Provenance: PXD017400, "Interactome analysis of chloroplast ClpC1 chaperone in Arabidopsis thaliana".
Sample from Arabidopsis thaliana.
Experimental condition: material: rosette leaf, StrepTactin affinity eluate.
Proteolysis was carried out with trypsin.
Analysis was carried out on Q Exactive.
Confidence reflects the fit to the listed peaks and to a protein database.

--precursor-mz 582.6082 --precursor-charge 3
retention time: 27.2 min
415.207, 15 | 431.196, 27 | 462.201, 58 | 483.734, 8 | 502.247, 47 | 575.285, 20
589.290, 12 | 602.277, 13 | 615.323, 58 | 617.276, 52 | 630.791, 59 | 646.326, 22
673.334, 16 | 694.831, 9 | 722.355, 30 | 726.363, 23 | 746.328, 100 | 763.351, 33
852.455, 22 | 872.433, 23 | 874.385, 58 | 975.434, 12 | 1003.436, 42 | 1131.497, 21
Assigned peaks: b5 = 746.328 | y5 = 615.323 | b6 = 874.385 | b4 = 617.276 | y4 = 502.247 | b7 = 1003.436 | b3 = 431.196 | y6-17 = 726.363 | y7 = 872.433 | b8 = 1131.497 | y3 = 415.207 | a4 = 589.290 | a7 = 975.434
Match: [Gln->pyro-Glu]-QYRWEQEQISHMK
Posterior probability: 0.99
Modified residues: cyclisation to pyroglutamate on the N-terminus
Theoretical neutral mass: 1744.7991 Da
Bond coverage: 8 of 12
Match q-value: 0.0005
Protein: ABC transporter F family member 1 (ABCF1, Q9FJH6)
Observed mass: 1744.803 Da
Order taken from the database: Q1-R3, H11-K13